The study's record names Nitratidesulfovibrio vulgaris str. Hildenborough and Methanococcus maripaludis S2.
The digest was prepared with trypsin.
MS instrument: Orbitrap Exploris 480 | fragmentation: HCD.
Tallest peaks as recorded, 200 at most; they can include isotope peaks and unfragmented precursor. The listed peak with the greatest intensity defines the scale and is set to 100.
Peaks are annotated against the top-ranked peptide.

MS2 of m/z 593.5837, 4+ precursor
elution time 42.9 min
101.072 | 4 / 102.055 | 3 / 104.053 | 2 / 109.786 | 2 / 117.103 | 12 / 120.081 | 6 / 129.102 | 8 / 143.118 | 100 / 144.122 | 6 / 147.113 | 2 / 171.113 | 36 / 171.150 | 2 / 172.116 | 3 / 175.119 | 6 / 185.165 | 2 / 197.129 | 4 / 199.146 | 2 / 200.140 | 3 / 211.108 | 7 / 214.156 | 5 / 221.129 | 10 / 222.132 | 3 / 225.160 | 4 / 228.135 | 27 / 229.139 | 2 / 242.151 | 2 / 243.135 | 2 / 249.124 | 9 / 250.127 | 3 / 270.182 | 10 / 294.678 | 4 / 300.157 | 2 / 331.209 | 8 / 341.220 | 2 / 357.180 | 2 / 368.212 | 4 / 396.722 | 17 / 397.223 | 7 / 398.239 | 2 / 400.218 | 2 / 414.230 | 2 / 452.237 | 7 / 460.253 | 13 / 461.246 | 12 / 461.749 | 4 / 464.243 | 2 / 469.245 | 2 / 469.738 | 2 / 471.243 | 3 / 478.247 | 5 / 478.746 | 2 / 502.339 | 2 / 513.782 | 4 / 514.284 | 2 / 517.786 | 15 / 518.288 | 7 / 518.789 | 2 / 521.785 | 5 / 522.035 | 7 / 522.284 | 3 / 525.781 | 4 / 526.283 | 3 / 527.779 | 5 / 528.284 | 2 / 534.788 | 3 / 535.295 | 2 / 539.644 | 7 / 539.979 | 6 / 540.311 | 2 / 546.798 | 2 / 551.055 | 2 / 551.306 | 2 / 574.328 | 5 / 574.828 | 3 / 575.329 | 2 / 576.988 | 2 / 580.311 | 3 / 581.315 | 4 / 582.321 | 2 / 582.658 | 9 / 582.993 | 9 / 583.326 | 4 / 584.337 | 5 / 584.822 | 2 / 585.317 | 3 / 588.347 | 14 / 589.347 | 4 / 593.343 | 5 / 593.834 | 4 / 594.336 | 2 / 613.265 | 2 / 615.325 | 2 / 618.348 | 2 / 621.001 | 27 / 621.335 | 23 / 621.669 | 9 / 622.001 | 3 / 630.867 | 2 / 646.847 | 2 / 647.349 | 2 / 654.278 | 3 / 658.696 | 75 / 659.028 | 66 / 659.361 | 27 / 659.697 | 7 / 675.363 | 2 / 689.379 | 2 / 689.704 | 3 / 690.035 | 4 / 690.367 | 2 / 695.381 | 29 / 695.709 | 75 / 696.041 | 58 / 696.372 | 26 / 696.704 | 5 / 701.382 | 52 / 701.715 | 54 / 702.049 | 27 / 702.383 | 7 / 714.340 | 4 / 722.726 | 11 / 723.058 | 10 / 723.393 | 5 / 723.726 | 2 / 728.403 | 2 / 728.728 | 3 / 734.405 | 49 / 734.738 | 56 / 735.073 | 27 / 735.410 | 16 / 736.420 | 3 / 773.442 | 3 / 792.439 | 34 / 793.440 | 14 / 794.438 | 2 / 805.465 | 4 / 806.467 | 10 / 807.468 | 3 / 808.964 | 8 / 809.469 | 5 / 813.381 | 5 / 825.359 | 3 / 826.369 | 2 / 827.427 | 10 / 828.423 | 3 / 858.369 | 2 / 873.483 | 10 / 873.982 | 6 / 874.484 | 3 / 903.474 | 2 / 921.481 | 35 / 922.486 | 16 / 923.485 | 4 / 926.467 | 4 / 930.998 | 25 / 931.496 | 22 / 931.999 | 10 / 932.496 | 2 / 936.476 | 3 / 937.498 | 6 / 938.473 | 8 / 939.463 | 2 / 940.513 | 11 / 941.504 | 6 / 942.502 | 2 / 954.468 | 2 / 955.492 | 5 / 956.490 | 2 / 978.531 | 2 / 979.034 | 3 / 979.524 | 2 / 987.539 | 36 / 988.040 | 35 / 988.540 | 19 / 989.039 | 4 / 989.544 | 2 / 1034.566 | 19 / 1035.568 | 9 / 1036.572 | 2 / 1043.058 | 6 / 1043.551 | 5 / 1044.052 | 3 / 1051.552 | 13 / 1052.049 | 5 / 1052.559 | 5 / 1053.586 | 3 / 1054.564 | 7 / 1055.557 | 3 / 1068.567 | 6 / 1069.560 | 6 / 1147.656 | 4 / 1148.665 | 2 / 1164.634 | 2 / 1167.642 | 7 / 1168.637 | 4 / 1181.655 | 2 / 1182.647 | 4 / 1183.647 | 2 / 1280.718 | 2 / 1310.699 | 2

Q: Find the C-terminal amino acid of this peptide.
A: Arginine, symbol R.

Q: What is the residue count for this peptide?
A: Its length is 21 residues.

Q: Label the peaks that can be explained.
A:
| m/z | ion |
|---|---|
| 101.07 | immonium Q |
| 102.06 | immonium E |
| 120.08 | immonium F |
| 143.12 | a2 |
| 144.12 | a2 13C |
| 171.11 | b2 |
| 172.12 | b2 13C |
| 175.12 | y1 |
| 200.14 | int VQ-CO |
| 214.16 | int QL-CO |
| 228.14 | int VQ |
| 229.14 | int VQ 13C |
| 242.15 | int QL |
| 243.14 | int EL |
| 270.18 | b3 |
| 294.68 | y5++ |
| 300.16 | int IEG |
| 331.21 | y3 |
| 341.22 | int IVQ |
| 357.18 | int QLD |
| 368.21 | y6++ |
| 396.72 | y7++ |
| 397.22 | y7++ 13C |
| 398.24 | b4 |
| 452.24 | y8-H2O++ |
| 460.25 | y4 |
| 461.25 | y8++ |
| 461.75 | y8++ 13C |
| 517.79 | y9++ |
| 518.29 | y9++ 13C |
| 518.79 | y9++ 13C2 |
| 539.64 | y14+++ |
| 539.98 | y14+++ 13C |
| 540.31 | y14+++ 13C2 |
| 551.06 | y19++++ |
| 551.31 | y19++++ 13C |
| 574.33 | y10++ |
| 574.83 | y10++ 13C |
| 575.33 | y10++ 13C2 |
| 582.66 | y15+++ |
| 582.99 | y15+++ 13C |
| 583.33 | y15+++ 13C2 |
| 588.35 | y5 |
| 589.35 | y5 13C |
| 621.00 | y16+++ |
| 621.34 | y16+++ 13C |
| 621.67 | y16+++ 13C2 |
| 622.00 | y16+++ 13C3 |
| 630.87 | y11++ |
| 658.70 | y17+++ |
| 659.03 | y17+++ 13C |
| 659.36 | y17+++ 13C2 |
| 659.70 | y17+++ 13C3 |
| 701.38 | y18+++ |
| 701.72 | y18+++ 13C |
| 702.05 | y18+++ 13C2 |
| 702.38 | y18+++ 13C3 |
| 734.41 | y19+++ |
| 734.74 | y19+++ 13C |
| 735.07 | y19+++ 13C2 |
| 735.41 | y19+++ 13C3 |
| 773.44 | y13++ |
| 792.44 | y7 |
| 793.44 | y7 13C |
| 794.44 | y7 13C2 |
| 808.96 | y14++ |
| 809.47 | y14++ 13C |
| 873.48 | y15++ |
| 873.98 | y15++ 13C |
| 874.48 | y15++ 13C2 |
| 903.47 | y8-H2O |
| 921.48 | y8 |
| 922.49 | y8 13C |
| 923.49 | y8 13C2 |
| 931.00 | y16++ |
| 931.50 | y16++ 13C |
| 932.00 | y16++ 13C2 |
| 932.50 | y16++ 13C3 |
| 978.53 | y17-H2O++ |
| 979.03 | y17-NH3++ |
| 987.54 | y17++ |
| 988.04 | y17++ 13C |
| 988.54 | y17++ 13C2 |
| 989.04 | y17++ 13C3 |
| 1034.57 | y9 |
| 1035.57 | y9 13C |
| 1036.57 | y9 13C2 |
| 1043.06 | y18-NH3++ |
| 1043.55 | y18-NH3++ 13C |
| 1044.05 | y18-NH3++ 13C2 |
| 1147.66 | y10 |
| 1148.67 | y10 13C |

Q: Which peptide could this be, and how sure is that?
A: {"GIVQLDEARELIIEGFKEGVR": 0.99}